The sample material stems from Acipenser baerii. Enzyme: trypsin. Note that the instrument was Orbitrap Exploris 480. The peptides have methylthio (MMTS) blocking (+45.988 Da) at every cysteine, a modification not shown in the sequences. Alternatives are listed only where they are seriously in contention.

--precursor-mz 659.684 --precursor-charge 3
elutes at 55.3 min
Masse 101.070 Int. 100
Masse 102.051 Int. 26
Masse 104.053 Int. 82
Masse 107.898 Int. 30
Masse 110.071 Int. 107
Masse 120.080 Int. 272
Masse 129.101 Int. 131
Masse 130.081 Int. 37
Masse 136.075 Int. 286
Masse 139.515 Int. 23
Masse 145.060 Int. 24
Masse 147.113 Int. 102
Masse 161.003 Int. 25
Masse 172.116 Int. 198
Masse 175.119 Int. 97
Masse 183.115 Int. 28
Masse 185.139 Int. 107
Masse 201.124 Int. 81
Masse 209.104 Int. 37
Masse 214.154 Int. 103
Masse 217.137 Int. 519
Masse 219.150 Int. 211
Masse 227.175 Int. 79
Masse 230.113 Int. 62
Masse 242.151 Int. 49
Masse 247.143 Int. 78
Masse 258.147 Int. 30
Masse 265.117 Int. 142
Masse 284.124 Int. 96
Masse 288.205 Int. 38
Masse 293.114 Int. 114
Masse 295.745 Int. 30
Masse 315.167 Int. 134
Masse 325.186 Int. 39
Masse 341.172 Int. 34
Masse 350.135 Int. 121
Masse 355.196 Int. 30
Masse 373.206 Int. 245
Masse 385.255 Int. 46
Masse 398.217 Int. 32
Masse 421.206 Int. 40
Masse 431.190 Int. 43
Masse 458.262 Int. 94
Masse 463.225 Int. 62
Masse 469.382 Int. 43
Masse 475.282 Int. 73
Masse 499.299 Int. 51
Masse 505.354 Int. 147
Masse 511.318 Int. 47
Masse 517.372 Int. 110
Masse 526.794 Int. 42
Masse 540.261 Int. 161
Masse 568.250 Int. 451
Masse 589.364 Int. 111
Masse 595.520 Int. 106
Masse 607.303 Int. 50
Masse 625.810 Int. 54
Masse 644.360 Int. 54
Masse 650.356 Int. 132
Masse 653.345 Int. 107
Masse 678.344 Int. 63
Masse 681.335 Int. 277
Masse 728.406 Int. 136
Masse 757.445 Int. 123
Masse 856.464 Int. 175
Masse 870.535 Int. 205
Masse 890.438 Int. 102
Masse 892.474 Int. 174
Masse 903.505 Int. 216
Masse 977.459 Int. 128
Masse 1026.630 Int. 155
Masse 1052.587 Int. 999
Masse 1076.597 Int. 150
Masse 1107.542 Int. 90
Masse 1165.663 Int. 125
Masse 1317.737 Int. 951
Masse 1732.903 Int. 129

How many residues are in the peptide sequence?
A total of 17 residues.

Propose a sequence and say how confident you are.
* MIPADFHIPVQTQNPIR, 99%

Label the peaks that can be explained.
{"imm Q": 101.070, "imm M": 104.053, "imm H": 110.071, "imm F": 120.080, "y(1)": 175.119, "a(2)": 217.137, "internal PAD": 284.124, "y(2)": 288.205, "internal PVQ": 325.186, "y(3)": 385.255, "internal FHI": 398.217, "internal PADF": 431.190, "y(4)": 499.299, "y(9)^2": 526.794, "internal PADFH": 568.250, "internal PADFHI": 681.335, "y(6)": 728.406, "y(7)": 856.464, "y(9)": 1052.587, "y(10)": 1165.663, "y(15)": 1732.903}

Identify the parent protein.
Glucose-6-phosphate isomerase (EOD39_6121, A0A444UBL6, Acipenser ruthenus), residues 406 to 422; it is shared, with other genes numbering 2.

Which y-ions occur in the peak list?
y1, y2, y3, y4, y6, y7, y9, y10 and y15.

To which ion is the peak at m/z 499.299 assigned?
Peak m/z 499.299 -> y(4): the last 4 residues (NPIR), charge 1+.